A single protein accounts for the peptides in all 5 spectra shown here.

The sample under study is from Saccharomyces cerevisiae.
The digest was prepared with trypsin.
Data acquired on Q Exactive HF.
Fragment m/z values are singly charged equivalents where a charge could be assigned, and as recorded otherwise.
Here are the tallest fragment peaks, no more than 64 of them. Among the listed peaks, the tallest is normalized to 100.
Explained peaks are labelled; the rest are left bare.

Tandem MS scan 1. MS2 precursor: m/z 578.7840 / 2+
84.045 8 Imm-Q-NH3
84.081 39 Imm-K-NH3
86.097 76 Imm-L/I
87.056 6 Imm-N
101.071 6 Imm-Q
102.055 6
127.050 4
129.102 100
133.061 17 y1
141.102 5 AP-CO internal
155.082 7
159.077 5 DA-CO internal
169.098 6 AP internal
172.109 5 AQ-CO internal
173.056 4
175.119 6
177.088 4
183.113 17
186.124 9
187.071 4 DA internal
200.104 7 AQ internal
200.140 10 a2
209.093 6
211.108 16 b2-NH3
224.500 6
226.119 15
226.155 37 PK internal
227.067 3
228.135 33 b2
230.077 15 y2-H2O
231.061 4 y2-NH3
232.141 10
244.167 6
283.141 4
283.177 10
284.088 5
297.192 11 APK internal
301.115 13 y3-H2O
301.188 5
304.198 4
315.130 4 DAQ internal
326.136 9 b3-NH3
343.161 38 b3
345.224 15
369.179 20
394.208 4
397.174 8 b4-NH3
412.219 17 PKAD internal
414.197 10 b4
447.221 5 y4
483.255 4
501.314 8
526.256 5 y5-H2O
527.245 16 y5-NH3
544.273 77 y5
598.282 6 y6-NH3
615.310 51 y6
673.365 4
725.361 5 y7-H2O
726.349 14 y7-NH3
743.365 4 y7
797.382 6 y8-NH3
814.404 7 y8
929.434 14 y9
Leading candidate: LNDAQAPKADN (firm, 99%)

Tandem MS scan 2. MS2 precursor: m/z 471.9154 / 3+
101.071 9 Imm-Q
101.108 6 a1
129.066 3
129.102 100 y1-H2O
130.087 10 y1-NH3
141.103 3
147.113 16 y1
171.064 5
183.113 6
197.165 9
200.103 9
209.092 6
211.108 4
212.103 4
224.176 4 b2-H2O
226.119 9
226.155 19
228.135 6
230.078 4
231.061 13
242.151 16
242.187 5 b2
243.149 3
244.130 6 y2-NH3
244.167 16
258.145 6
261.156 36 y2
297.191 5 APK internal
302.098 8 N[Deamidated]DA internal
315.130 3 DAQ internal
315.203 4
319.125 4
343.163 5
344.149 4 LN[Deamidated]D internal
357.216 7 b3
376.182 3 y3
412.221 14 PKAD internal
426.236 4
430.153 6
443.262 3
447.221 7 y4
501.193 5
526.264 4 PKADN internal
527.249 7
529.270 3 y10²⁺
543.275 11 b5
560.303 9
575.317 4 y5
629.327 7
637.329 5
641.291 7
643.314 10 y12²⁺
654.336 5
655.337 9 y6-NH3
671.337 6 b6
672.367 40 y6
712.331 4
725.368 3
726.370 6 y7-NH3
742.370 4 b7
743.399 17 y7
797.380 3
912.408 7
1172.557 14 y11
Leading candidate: KLN[Deamidated]DAQAPKADNK (firm, 99%)

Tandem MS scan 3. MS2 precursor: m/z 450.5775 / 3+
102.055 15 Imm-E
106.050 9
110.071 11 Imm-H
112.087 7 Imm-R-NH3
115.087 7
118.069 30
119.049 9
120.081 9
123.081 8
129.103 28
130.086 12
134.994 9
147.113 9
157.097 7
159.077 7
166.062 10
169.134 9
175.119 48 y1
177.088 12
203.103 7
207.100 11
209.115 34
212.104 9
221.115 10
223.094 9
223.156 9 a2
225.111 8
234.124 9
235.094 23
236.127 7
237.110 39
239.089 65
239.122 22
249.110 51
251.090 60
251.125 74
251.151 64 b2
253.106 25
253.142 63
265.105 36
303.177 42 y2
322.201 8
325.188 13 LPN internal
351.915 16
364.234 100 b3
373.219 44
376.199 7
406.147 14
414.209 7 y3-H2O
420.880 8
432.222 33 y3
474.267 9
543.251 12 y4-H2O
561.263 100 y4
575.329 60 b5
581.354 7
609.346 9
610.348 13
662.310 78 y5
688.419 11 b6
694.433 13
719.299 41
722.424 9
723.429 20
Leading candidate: LHLPNLTEEQR (firm, 99%)

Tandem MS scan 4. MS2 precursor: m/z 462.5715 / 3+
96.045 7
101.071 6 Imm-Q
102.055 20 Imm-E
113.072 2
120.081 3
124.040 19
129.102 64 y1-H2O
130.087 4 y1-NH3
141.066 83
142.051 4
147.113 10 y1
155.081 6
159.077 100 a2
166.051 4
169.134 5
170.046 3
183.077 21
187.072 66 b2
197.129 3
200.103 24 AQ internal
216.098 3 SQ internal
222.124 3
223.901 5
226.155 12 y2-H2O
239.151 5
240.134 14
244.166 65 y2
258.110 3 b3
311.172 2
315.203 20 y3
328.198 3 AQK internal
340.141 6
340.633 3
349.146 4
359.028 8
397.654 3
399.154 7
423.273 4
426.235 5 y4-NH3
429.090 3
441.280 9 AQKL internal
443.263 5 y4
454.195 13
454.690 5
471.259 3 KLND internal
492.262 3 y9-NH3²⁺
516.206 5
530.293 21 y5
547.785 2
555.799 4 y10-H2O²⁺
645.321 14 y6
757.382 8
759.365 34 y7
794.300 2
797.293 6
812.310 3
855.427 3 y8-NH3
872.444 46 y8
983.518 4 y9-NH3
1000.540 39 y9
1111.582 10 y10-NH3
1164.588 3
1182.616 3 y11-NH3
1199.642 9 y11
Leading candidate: GEAQKLNDSQAPK (firm, 99%)

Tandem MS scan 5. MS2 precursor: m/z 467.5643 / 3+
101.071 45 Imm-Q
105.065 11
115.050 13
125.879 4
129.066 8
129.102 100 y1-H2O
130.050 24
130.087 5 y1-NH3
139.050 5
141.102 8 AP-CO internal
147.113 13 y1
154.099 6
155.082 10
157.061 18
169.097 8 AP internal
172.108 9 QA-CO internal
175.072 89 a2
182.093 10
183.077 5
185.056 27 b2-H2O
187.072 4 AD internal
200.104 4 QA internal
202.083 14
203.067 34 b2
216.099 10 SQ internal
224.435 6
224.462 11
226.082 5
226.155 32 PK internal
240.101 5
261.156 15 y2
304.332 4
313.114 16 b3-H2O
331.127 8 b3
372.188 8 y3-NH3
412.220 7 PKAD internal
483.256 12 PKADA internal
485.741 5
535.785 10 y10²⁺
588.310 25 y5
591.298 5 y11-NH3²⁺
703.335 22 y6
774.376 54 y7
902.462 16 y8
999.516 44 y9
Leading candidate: DSQAPKADAQQNK (firm, 99%)

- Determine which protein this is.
  Immunoglobulin G-binding protein A (spa, P38507, Staphylococcus aureus).

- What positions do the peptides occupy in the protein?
  GEAQKLNDSQAPK (80-92), DSQAPKADAQQNK (87-99), KLNDAQAPKADNK (261-273), LNDAQAPKADN (262-272), LHLPNLTEEQR (286-296).

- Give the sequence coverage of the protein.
  9% of the protein: 44 of 508 residues.